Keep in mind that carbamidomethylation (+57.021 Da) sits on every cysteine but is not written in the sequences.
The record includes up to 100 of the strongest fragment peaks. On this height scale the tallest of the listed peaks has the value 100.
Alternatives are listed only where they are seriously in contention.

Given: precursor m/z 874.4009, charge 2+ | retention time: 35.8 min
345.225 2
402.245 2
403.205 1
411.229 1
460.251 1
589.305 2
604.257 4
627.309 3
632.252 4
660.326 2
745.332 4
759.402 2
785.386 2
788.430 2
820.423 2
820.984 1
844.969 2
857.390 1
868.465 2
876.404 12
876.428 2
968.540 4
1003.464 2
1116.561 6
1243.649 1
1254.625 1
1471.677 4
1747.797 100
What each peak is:
345.225 y3 +AVR
460.251 y4 +D
589.305 y5 +E
660.326 y6 +A
759.402 y7 +V
1003.464 y9 +ED
1116.561 y10 +L
627.309 y11^2 +H
1471.677 y13 +SM
632.252 b5
745.332 b6 +L
857.390 y8-NH3
604.257 a5
1747.797 parent
Sequence: FESMHLEDVAEDAVR - very high, 99%
Mods: none; Elemental formula: C74H114N20O27S; Error: -0.6 ppm; Explained intensity: 80%; Protein's organism: Caulobacter vibrioides; Order not fixed by the main ion series: F1-E2, S3-M4, E7-D8, A13-R15

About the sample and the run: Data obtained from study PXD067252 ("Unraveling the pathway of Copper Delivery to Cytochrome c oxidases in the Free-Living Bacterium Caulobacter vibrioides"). The specimen is from Caulobacter vibrioides NA1000. Recorded for this sample: strain: NA1000; material: whole cells. Peptides were produced with trypsin as the protease. The spectra were recorded on timsTOF Pro.